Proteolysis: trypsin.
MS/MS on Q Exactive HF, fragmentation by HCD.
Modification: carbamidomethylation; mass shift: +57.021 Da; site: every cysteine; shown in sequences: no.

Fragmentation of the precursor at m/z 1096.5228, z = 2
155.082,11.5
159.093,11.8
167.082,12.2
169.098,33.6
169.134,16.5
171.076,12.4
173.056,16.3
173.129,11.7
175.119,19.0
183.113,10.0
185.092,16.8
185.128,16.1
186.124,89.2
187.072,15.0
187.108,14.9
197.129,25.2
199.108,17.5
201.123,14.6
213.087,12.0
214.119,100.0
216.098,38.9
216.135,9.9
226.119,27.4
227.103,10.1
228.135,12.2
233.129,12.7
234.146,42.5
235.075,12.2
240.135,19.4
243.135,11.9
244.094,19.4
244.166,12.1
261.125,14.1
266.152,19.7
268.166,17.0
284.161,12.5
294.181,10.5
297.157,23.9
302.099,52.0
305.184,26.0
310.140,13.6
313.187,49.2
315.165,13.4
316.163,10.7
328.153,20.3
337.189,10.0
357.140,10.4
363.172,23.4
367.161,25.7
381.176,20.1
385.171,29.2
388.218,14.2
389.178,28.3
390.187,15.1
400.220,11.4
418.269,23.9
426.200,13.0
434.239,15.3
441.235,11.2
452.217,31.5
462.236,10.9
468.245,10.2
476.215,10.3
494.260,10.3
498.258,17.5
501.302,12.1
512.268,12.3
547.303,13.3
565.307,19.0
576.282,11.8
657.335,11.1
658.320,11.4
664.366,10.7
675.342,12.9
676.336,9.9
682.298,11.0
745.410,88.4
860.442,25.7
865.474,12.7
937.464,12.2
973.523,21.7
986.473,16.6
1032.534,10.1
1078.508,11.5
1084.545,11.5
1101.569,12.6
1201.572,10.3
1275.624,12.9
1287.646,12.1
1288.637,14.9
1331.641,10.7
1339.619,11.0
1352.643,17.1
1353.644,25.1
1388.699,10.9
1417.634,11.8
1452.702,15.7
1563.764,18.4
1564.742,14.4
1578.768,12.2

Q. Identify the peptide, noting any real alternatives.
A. {"DGELDSSSNWQLDPTELASK": 0.99}

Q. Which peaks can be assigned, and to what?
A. 745.410: y7+, 302.099: b3+, 234.146: y2+, 305.184: y3+, 860.442: y8+, 418.269: y4+, 973.523: y9+, 173.056: b2+, 547.303: y5+, 1101.569: y10+, 1287.646: y11+, 159.093: imm(W), 1084.545: y10-NH3+, 216.135: y2-H2O+
Likely interfering peptide: NVVSQFVSSM[+15.9949]SASADVLAM[+15.9949]SK/2 at m/z 1095.52, with 214.119: b2+, 313.187: b3+, 400.220: b4+, 452.217: y4+, 565.307: y5+, 937.464: y9+